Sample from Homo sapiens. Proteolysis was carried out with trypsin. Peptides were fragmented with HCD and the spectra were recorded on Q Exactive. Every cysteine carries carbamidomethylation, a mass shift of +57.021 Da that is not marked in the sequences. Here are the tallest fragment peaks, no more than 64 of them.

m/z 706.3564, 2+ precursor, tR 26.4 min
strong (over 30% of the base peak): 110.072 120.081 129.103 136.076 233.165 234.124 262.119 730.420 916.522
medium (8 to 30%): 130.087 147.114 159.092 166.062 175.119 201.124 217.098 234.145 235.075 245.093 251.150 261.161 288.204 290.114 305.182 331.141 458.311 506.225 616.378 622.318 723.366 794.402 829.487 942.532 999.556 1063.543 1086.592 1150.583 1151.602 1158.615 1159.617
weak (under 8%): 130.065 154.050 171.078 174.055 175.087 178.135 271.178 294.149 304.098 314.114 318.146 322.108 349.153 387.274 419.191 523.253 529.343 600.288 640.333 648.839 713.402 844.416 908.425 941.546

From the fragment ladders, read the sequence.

Precursor m/z 706.3564, charge 2+, neutral mass 1410.698 Da.

y ions in order from the C-terminus, measured from water plus a proton (19.018):
y1 175.119: +156.101 = R
y2 288.204: +113.085 = L/I
y3 387.274: +99.070 = V
y4 458.311: +71.037 = A
y5 529.343: +71.032 = A
y6 616.378: +87.035 = S
y7 730.420: +114.042 = N
y8 829.487: +99.067 = V
y9 916.522: +87.035 = S
y10 1063.543: +147.021 = M(+15.99)
y11 1150.583: +87.040 = S
The gap from the last y ion to the whole peptide (MH+) is 261.12, which corresponds to tentatively F + N, order unknown

Start at 1.007 (a proton) and follow the b series from the N-terminus:
b2 262.119: +261.112 = tentatively F + N, order unknown
b3 349.153: +87.034 = S

These steps get as far as [261.112 Da]SM[Oxidation]SVNSAAVLR, leaving the gaps open. I and L are not distinguished.

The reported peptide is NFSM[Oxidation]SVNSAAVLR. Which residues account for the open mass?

261.112 Da is NF, whose residues add up to 261.111.
The whole peptide comes to 1410.693 Da, against 1410.698 measured.

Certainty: confident, 99%
Fragment assignments: 120.081 (imm(F)), 175.119 (y1), 234.124 (a2), 235.075 (int. SM[Oxidation]), 245.093 (b2-NH3), 262.119 (b2), 271.178 (y2-NH3), 288.204 (y2), 304.098 (int. SM[Oxidation]S-H2O), 322.108 (int. SM[Oxidation]S), 331.141 (b3-H2O), 349.153 (b3), 387.274 (y3), 458.311 (y4), 529.343 (y5), 616.378 (y6), 640.333 (y12-H2O++), 713.402 (y7-NH3), 730.420 (y7), 829.487 (y8), 916.522 (y9), 999.556 (y10-CH4SO), 1063.543 (y10), 1086.592 (y11-CH4SO), 1150.583 (y11)